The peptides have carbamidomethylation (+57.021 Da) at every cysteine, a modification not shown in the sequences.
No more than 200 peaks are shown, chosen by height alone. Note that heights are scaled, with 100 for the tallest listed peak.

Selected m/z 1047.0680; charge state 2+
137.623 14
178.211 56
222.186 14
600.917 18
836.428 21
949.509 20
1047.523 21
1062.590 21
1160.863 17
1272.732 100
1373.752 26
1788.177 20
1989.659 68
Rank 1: GFTAETLTPLILATQNQFK
Probability correct: 0.90
PTMs: none; Formula: C96H153N23O29; Monoisotopic mass: 2092.1205 Da; Source protein: Electron transfer flavoprotein subunit alpha (LOC113501681, A0A7E5WDD3)
Labelled peaks: {"836.428": "y7", "949.509": "y8", "1062.590": "y9", "1272.732": "y11"}

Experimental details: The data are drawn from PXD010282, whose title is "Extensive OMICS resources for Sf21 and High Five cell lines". The study covers Spodoptera frugiperda and Trichoplusia ni. Conditions of this sample: strain: High Five; material: cells; extract: tryptic peptides, high pH reversed-phase prefractionated; method: MaxQuant Andromeda peak list, HCD FTMS. Cleavage enzyme: trypsin. Fragment peaks have been charge-reduced to 1+ wherever their charge could be determined.